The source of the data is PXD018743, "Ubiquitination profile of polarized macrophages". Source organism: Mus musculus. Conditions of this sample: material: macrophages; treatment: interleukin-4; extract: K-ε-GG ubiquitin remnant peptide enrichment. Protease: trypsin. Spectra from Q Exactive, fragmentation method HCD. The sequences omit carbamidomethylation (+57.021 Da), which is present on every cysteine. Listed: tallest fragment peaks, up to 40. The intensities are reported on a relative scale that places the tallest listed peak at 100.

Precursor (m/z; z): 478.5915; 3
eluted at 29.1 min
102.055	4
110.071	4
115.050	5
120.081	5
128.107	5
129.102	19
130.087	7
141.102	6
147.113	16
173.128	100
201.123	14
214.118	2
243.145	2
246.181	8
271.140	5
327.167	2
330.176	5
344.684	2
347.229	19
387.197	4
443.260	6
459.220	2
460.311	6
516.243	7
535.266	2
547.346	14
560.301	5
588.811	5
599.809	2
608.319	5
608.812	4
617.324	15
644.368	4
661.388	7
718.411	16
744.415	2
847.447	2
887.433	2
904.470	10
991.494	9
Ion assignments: 147.11 [y1 +K] | 246.18 [y2 +V] | 347.23 [y3 +T] | 460.31 [y4 +I] | 547.35 [y5 +S] | 661.39 [y6 +N] | 718.41 [y7 +G] | 847.45 [y8 +E] | 904.47 [y9 +G] | 991.49 [y10 +S] | 617.32 [y11^2+ +K(+114.04)] | 201.12 [b2 +SI] | 443.26 [b3 +K(+114.04)] | 387.20 [b7^2+] | 887.43 [b8 +N] | 129.10 [y1-H2O] | 130.09 [y1-NH3] | 644.37 [y6-NH3] | 608.32 [y11-H2O^2+] | 608.81 [y11-NH3^2+] | 535.27 [b10-H2O^2+] | 173.13 [a2] | 330.18 [int. K(+114.04)S] | 516.24 [int. K(+114.04)SGE] | 102.06 [imm. E]
Match: SIK(+114.04)SGEGNSITVK, almost certain, 99%
Modifications: a diglycine remnant of ubiquitin on K3
Elemental formula: C59H104N18O23
Error: +0.3 ppm
Backbone bonds with an ion: 11 of 12
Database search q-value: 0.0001
Source protein: Multidrug resistance-associated protein 1 (Abcc1, O35379)
Protein positions: 635-647
Neutral mass: 1432.753 Da
Residues whose order the peaks leave open: S1-I2